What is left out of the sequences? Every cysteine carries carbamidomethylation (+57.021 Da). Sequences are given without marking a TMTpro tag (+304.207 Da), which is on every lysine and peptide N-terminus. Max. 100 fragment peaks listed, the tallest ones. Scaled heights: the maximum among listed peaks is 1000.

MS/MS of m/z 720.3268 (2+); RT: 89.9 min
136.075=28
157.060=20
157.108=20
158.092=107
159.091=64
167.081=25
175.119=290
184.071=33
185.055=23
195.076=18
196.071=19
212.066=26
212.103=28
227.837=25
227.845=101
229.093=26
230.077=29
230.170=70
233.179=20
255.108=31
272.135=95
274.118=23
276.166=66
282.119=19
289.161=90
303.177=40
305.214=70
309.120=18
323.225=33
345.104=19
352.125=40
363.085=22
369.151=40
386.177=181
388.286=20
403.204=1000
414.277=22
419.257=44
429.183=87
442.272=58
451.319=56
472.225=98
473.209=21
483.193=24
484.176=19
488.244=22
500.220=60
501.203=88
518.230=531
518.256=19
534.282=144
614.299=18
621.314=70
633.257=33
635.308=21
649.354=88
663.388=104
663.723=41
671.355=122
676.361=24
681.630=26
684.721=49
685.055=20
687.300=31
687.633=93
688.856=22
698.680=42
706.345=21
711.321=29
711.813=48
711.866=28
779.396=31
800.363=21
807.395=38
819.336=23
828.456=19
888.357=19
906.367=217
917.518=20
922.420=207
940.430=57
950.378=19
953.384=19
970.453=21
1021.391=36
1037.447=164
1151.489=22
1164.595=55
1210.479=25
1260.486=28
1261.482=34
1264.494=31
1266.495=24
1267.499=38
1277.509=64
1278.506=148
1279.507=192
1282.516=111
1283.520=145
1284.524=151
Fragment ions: 175.119 [y1 +R] | 289.161 [y2 +N] | 403.204 [y3 +N] | 518.230 [y4 +N(deam)] | 633.257 [y5 +D] | 819.336 [y6 +W] | 906.367 [y7 +S] | 1021.391 [y8 +D] | 419.257 [b1 +N] | 534.282 [b2 +D] | 621.314 [b3 +S] | 807.395 [b4 +W] | 922.420 [b5 +D] | 1037.447 [b6 +N(deam)] | 1151.489 [b7 +N] | 157.108 [y1-18] | 158.092 [y1-17] | 272.135 [y2-17] | 386.177 [y3-17] | 500.220 [y4-18] | 501.203 [y4-17] | 888.357 [y7-18] | 779.396 [a4] | 711.321 [p-18^2+] | 711.813 [p-17^2+] | 229.093 [int. NN] | 230.077 [int. N(deam)N] | 274.118 [int. SW] | 345.104 [int. DN(deam)N] | 159.091 [imm W] | 305.214 [tag ion]
Suggested sequence: NDSWDN(deam)NNR 99%
Calculated mass: 1438.6398 Da
Explained intensity: 55%
Bonds covered: 8 of 8
From protein: Trinucleotide repeat-containing gene 6B protein (TNRC6B, Q9UPQ9)

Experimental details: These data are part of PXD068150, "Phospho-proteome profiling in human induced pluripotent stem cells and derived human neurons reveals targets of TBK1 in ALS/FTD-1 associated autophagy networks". In terms of species, the sample is from Homo sapiens. Conditions of this sample: method: TMTpro 18-plex, Orbitrap HCD MS2. enzyme=trypsin. Fragmentation = HCD.